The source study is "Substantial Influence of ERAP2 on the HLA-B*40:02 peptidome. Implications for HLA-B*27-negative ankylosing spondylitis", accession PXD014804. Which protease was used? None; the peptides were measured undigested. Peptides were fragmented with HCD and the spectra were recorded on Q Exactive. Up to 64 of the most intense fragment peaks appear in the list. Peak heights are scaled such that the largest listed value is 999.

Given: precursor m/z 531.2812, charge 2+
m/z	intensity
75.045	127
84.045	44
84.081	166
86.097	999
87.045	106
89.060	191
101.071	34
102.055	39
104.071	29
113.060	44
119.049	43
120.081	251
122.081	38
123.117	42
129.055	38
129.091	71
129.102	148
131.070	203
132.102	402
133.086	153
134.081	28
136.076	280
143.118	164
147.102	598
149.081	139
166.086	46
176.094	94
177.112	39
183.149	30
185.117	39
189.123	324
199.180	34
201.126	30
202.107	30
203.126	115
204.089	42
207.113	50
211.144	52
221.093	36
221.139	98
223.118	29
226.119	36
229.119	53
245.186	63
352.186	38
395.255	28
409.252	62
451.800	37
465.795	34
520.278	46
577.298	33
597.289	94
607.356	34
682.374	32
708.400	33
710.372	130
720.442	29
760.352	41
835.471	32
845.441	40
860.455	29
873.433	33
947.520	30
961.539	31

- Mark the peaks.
  132.102 = y1 +L, 189.123 = y2 +G, 352.186 = y3 +Y, 708.400 = y6 +KDI, 597.289 = b5, 710.372 = b6 +I, 873.433 = b7 +Y, 84.045 = a1, 682.374 = a6, 845.441 = a7, 520.278 = KDIY internal, 84.081 = imm. K-NH3, 86.097 = imm. L/I, 101.071 = imm. Q, 102.055 = imm. E, 136.076 = imm. Y

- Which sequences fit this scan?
  [Gln->pyro-Glu]-QEIKDIYGL
Probability correct: 95%

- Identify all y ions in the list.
  y1, y2, y3 and y6.

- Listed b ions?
  b5, b6 and b7.

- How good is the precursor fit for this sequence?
  m/z (calc) = 531.2793; error = +3.5 ppm.

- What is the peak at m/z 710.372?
  mz=710.372; ion=b6; description=the first 6 residues (QEIKDI), charge 1+